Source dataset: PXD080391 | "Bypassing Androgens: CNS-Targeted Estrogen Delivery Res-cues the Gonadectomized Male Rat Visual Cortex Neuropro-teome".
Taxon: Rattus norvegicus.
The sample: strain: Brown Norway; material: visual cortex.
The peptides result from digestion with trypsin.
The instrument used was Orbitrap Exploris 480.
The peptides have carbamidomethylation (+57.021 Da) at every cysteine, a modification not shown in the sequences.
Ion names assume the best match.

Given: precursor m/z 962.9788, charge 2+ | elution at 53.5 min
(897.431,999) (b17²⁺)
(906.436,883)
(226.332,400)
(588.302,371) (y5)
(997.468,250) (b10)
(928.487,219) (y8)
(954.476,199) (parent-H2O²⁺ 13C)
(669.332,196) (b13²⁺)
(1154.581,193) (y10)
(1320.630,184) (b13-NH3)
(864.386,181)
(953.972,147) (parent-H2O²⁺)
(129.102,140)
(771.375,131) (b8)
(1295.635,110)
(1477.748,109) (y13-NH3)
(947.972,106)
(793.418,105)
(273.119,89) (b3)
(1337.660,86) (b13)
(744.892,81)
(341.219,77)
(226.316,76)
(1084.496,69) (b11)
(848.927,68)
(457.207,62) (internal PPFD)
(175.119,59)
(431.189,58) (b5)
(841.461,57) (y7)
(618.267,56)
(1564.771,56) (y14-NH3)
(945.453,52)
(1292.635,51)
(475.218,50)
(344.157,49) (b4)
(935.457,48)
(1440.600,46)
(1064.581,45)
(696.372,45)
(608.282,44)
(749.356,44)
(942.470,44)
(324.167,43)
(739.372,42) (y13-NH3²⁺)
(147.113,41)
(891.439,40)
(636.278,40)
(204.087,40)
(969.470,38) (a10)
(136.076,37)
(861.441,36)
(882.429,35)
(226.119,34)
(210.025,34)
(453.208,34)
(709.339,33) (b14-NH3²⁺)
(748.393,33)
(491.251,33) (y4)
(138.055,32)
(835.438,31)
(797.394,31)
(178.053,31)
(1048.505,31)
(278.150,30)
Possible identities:
1. SGQASPSRPESPRPPFDL: confident
Modified residues: none
Theoretical neutral mass: 1923.9439 Da
Precursor mass error: -0.4 ppm
Explained intensity: 52%
Backbone bonds with an ion: 9 of 17
Protein: Dynamin-1 (Dnm1, P21575)
Position in protein: 847-864
Protein's organism: Rattus norvegicus
Order taken from the database: S1-Q3, P6-R8, P9-E10, P12-R13, P15-D17